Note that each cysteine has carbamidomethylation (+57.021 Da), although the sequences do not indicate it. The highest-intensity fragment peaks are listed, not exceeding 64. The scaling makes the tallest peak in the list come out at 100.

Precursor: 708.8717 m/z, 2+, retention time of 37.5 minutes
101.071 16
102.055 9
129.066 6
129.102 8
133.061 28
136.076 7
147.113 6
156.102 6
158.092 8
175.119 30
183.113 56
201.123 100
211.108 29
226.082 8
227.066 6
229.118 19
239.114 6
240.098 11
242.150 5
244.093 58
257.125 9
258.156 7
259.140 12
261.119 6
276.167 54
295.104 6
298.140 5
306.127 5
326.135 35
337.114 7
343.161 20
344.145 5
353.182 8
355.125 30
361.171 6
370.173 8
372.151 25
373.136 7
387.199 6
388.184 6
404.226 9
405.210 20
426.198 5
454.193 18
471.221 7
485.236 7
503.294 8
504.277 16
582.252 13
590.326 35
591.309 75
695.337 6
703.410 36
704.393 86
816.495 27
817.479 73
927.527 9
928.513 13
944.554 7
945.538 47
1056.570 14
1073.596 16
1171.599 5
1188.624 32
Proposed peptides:
1) EVDQQLLSVQ(+0.98)TR | 99%
PTMs: deamidation on Q10; Elemental formula: C59H101N17O23; Monoisotopic mass: 1415.7256 Da; Mass error: +2.3 ppm; Intensity explained: 71%; Bond coverage: 10 of 11; Protein match: Tubulin beta-1 chain (TUBB1, Q9H4B7); Residues: 325-336; Measured neutral mass: 1415.729 Da; Stretches of unproven order: E1-V2
Peaks accounted for:
y1 175.119
y2 276.167
y3 405.210
y4 504.277
y5 591.309
y6 704.393
y7 817.479
y8 945.538
y9 1073.596
y10 1188.624
b2 229.118
b3 344.145
y1-NH3 158.092
y2-H2O 258.156
y2-NH3 259.140
y3-H2O 387.199
y3-NH3 388.184
y8-H2O 927.527
y8-NH3 928.513
y9-NH3 1056.570
y10-NH3 1171.599
b2-H2O 211.108
b3-H2O 326.135
b4-H2O 454.193
b5-H2O 582.252
b6-H2O 695.337
a1 102.055
a2 201.123
internal-QL 242.150
internal-DQ 244.093
internal-QQ 257.125
internal-VDQ 343.161
internal-DQQ 372.151
internal-VDQQ 471.221
internal-DQQL 485.236
immonium Q 101.071

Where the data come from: Source species: Homo sapiens. The sample: clinical group: histologically normal; time: adult; material: platelets; extract: SDS-PAGE gel protein fractionation; method: gel fractionation, LTQ Orbitrap Velos; fraction: 26. Proteins were digested with trypsin. Note that fragmentation was by HCD.